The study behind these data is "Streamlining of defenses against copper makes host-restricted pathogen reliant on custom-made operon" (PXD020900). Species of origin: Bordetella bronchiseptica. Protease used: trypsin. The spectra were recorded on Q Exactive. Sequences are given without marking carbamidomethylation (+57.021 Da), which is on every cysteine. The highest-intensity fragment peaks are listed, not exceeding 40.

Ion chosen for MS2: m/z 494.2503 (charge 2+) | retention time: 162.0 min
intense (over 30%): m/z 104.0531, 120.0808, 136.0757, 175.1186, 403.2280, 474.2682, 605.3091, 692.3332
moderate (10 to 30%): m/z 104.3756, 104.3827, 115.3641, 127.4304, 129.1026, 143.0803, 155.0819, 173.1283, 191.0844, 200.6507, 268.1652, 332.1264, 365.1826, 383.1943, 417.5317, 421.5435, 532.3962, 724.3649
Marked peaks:
* 175.1186 = y1 +R
* 403.2280 = y3 +ID
* 474.2682 = y4 +A
* 605.3091 = y5 +M
* 692.3332 = y6 +S
* 383.1943 = b4
* 365.1826 = b4-H2O
* 155.0819 = a2
* 268.1652 = a3
* 104.0531 = Imm-M
Likeliest peptide: [Gln->pyro-Glu]-QAISMAIDR (prob. 99%)
PTMs: cyclisation to pyroglutamate on the N-terminus
Elemental formula: C41H70N12O14S
Matched intensity: 55%
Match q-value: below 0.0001
Source protein: ABC transporter, substrate-binding protein, family 5 (L490_4417, A0ABR4RPY4)
Residues: 316-324
Species: Bordetella bronchiseptica
Neutral mass: 986.486 Da
Residues whose order the peaks leave open: Q1-I3, I7-D8